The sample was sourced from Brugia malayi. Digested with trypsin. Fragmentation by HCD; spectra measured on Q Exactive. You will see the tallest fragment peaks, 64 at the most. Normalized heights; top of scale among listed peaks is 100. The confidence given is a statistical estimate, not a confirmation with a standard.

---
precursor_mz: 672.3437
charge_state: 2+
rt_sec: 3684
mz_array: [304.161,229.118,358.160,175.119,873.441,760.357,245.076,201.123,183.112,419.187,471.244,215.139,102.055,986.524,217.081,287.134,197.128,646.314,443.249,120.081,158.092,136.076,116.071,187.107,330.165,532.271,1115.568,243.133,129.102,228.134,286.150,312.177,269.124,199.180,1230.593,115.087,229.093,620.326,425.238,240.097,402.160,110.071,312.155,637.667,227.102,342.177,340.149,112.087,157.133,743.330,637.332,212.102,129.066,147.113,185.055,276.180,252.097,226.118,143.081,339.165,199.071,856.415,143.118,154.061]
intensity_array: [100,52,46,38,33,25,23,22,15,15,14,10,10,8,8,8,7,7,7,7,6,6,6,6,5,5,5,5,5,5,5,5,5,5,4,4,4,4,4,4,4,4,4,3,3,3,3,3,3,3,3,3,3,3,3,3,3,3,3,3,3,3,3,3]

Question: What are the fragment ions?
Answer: {"175.119": "y1", "304.161": "y2", "419.187": "y3", "532.271": "y4", "646.314": "y5", "760.357": "y6", "873.441": "y7", "986.524": "y8", "1115.568": "y9", "1230.593": "y10", "229.118": "b2", "358.160": "b3", "471.244": "b4", "158.092": "y1-NH3", "286.150": "y2-H2O", "287.134": "y2-NH3", "402.160": "y3-NH3", "743.330": "y6-NH3", "856.415": "y7-NH3", "340.149": "b3-H2O", "201.123": "a2", "330.165": "a3", "443.249": "a4", "215.139": "internal-EI-CO", "217.081": "internal-DE-CO", "228.134": "internal-IN", "229.093": "internal-NN", "243.133": "internal-EI", "245.076": "internal-DE", "342.177": "internal-INN", "102.055": "imm. E", "112.087": "imm. R-NH3"}

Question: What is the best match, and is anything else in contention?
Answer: IDEIINNLN[+0.9840]ER, 99%

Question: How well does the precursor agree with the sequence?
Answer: The m/z should be 672.3437 in theory, so the error is 0.0 ppm.

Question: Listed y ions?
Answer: y1, y2, y3, y4, y5, y6, y7, y8, y9 and y10.

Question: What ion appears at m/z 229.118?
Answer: The identity of the m/z 229.118 peak is b2: the first 2 residues (ID), charge 1+.